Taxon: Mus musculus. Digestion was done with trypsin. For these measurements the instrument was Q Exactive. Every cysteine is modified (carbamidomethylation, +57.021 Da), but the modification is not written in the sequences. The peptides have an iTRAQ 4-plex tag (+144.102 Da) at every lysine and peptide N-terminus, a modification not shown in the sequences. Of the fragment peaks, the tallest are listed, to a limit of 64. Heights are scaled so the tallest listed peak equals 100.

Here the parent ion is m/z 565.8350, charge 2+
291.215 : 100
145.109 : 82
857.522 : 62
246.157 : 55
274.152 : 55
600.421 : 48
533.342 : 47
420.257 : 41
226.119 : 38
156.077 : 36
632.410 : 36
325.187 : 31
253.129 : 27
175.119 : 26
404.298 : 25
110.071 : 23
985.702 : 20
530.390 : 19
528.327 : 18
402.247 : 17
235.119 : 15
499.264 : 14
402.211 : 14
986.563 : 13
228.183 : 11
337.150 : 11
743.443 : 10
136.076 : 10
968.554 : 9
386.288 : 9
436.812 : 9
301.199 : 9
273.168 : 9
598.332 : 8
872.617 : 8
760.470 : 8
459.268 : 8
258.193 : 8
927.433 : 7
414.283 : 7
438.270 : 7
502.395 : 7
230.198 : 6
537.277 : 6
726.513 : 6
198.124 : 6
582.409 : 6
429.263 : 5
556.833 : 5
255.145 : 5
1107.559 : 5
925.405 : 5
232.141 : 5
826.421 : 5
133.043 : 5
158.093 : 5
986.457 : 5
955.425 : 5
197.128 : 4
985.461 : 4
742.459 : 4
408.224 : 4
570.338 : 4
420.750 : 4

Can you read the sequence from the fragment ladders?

The neutral mass calculated from the precursor m/z 565.8350 and charge 2+ is 1129.655 Da.

y series, C-terminal residue first, counted from water plus a proton (19.018):
y1 291.215: +272.197 = K(+144.10)
y2 420.257: +129.042 = E
y3 533.342: +113.085 = L/I
y4 632.410: +99.068 = V
y5 760.470: +128.060 = Q
y6 857.522: +97.052 = P
From: last y ion; to: whole peptide (MH+); difference: 273.14 = E with the terminal +144.10

In the b series, reading runs from the N-terminus and begins at a proton (1.007):
b1 274.152: +273.145 = E with the terminal +144.10
b3 499.264: +225.112 = a gap consistent with P + Q
b4 598.332: +99.068 = V
MH+ minus water minus the last b ion: 514.32 = a gap, left open

Match: EPQVIEK, calculated mass 1129.659 Da. Telling L from I takes more than these masses.

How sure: 0.99
Annotation:
291.215	y1
420.257	y2
533.342	y3
632.410	y4
760.470	y5
857.522	y6
429.263	y6++
274.152	b1
499.264	b3
598.332	b4
402.247	y2-H2O
742.459	y5-H2O
743.443	y5-NH3
420.750	y6-NH3++
246.157	a1
570.338	a4
556.833	p-H2O++
198.124	PQ-CO internal
226.119	PQ internal
325.187	PQV internal
438.270	PQVI internal
145.109	whole tag